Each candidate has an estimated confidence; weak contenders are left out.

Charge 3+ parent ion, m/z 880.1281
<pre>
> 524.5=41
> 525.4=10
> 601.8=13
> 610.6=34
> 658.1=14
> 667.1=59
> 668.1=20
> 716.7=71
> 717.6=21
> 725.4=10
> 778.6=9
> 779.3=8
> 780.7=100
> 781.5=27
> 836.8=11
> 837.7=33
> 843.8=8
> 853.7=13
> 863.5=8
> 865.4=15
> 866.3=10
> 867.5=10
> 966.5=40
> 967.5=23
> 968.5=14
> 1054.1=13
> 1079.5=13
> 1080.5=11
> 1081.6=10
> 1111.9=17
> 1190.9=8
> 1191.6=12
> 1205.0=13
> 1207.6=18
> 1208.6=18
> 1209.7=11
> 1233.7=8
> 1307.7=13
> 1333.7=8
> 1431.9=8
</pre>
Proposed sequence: [+229.1629]-K[+229.1629]AC[+57.0215]NDATLVQITSNMDSVGR, very high, 99%
Elemental formula: C103[13C]8H190N30[15N]2O37S2
Error: +0.2 ppm
Share of listed intensity explained: 65%
Protein's organism: Homo sapiens
Residues whose order the peaks leave open: K1-N4, A6-T7, N14-M15, D16-R20
Peak assignments:
524.5 b5++
610.6 b7++
667.1 b8++
716.7 b9++
778.6 y7+
780.7 b10++
836.8 b11++
853.7 y16++
865.4 y8+
866.3 y8+ isotope
966.5 y9+
967.5 y9+ isotope
1054.1 b15++
1079.5 y10+
1080.5 y10+ isotope
1191.6 a7+
1207.6 y11+
1208.6 y11+ isotope
1431.9 b9+

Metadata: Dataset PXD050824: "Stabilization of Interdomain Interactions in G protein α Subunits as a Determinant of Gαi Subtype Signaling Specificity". The sample under study is from Homo sapiens. Proteolysis: trypsin. The fragmentation method was CID, and the measurements were made on Orbitrap Fusion. The fragment scans are low resolution (about ±0.5 m/z).